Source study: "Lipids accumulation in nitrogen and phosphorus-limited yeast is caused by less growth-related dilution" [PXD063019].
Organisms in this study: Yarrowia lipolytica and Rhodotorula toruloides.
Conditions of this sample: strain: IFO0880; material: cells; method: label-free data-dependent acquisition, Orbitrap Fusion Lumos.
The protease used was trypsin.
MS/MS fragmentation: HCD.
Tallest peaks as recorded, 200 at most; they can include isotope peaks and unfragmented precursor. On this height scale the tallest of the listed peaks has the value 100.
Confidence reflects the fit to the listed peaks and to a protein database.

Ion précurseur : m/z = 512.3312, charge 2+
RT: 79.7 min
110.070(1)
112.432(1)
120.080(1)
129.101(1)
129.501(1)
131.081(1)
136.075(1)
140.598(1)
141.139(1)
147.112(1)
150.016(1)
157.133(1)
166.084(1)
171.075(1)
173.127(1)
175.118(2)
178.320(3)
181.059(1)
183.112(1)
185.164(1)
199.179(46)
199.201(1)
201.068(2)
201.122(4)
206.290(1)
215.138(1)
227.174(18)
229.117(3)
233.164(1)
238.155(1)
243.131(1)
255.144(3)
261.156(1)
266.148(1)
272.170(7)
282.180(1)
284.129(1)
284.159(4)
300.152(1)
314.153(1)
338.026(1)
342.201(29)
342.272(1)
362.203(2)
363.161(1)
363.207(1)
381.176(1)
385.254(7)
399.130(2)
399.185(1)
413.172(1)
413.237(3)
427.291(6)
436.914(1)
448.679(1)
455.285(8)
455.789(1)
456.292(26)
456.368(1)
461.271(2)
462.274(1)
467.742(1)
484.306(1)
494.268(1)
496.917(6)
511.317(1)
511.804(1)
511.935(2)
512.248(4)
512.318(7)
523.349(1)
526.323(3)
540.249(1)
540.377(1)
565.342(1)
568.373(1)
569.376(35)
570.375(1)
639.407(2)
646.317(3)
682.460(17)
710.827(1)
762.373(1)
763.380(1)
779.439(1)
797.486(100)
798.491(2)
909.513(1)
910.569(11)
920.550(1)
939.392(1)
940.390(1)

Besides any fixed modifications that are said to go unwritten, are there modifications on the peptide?
Nope.

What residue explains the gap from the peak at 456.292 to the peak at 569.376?
gap=113.084; residue=leucine or isoleucine (L/I); residue mass=113.084

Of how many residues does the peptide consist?
Peptide length = 9 residues.

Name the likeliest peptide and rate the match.
IIDILAIPR (confident)

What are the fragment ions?
y1 (175.12) | a2 (199.18) | internal ID-CO (201.12) | b2 (227.17) | internal ID (229.12) | y2-NH3 (255.14) | y2 (272.17) | internal AIP (282.18) | b3 (342.20) | y3 (385.25) | internal DILA (413.24) | a4 (427.29) | b4 (455.29) | y4 (456.29) | a5 (540.38) | b5 (568.37) | y5 (569.38) | y5 isotope (570.38) | b6 (639.41) | y6 (682.46) | y7 (797.49) | y7 isotope (798.49) | y8 (910.57)

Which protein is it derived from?
BY PROTMAP: gi|472587509|gb|EMS25005.1| cohesin complex subunit SA-1/2 [Rhodosporidium toruloides NP11] gi|647398558|emb|CDR42575.1| RHTO0S07e01508g1_1 [Rhodosporidium toruloides] (FGENESH: predicted gene_7.15, A0A0K3CDJ1, Rhodotorula toruloides), residues 768 to 776 (other genes whose proteins hold it: 2).

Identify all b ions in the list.
b2, b3, b4, b5 and b6.